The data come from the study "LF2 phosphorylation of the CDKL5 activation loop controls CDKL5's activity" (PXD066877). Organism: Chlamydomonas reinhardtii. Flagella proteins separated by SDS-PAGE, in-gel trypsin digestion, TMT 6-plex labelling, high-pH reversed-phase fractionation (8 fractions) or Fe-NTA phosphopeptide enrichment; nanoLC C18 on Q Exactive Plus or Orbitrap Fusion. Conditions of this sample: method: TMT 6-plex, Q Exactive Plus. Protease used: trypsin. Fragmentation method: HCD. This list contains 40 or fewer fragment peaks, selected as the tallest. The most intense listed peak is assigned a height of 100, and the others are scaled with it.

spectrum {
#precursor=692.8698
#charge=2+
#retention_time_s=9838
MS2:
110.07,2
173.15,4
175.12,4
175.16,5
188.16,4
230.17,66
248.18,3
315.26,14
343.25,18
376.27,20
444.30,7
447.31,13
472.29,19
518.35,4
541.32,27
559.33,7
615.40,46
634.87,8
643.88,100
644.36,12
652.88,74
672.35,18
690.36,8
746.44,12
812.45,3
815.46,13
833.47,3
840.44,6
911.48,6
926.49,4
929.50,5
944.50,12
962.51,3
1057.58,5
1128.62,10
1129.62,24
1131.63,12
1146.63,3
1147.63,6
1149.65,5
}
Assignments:
  230.17 intact tag
  315.26 a1
  343.25 b1
  376.27 y1
  444.30 a2
  447.31 y2
  472.29 b2
  518.35 y3
  541.32 b3-H3PO4
  615.40 y4
  643.88 prec-H3PO4++
  672.35 b4-H3PO4
  746.44 y5
  815.46 y6-H3PO4
  840.44 b6-H3PO4
  911.48 b7-H3PO4
  944.50 y7-H3PO4
Peptide matches:
  (+229.16)-LES(+79.97)MPAAK(+229.16): 99%
Theoretical neutral mass: 1383.7239 Da
Precursor mass error: +0.8 ppm
Share of listed intensity explained: 65%
Bonds covered: 7 of 7
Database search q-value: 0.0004
Protein match: Uncharacterized protein (CHLRE_07g325751v5, A0A2K3DJH0)
Measured neutral mass: 1383.725 Da
Residues whose order the peaks leave open: none